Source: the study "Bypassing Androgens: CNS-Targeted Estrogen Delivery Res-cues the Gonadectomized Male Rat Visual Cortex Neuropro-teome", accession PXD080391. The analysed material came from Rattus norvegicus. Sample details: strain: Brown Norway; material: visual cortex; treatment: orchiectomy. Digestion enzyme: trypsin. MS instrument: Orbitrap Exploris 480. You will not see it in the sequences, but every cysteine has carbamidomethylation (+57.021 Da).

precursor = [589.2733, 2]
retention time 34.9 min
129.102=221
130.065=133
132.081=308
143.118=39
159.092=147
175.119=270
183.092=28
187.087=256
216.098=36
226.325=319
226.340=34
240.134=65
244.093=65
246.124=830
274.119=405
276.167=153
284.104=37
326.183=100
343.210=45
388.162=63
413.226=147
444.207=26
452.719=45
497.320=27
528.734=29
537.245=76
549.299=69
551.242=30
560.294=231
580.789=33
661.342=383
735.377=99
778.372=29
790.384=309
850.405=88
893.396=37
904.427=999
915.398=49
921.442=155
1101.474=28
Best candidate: SWNETFHTR
Confidence in the match: 99%
Intensity explained: 65%; Bonds covered: 7 of 8; Stretches of unproven order: S1-W2
Fragment assignments:
| m/z | ion |
|---|---|
| 175.119 | y1 |
| 276.167 | y2 |
| 413.226 | y3 |
| 560.294 | y4 |
| 661.342 | y5 |
| 790.384 | y6 |
| 904.427 | y7 |
| 452.719 | y7++ |
| 274.119 | b2 |
| 388.162 | b3 |
| 444.207 | y7-NH3++ |
| 537.245 | y8-NH3++ |
| 246.124 | a2 |
| 216.098 | int NE-CO |
| 244.093 | int NE |
| 159.092 | immonium W |
Likely interfering peptide: EKADWSSLSR, 2+, precursor 589.79. Ions: y5 549.299, y6 735.377, y7 850.405, y8 921.442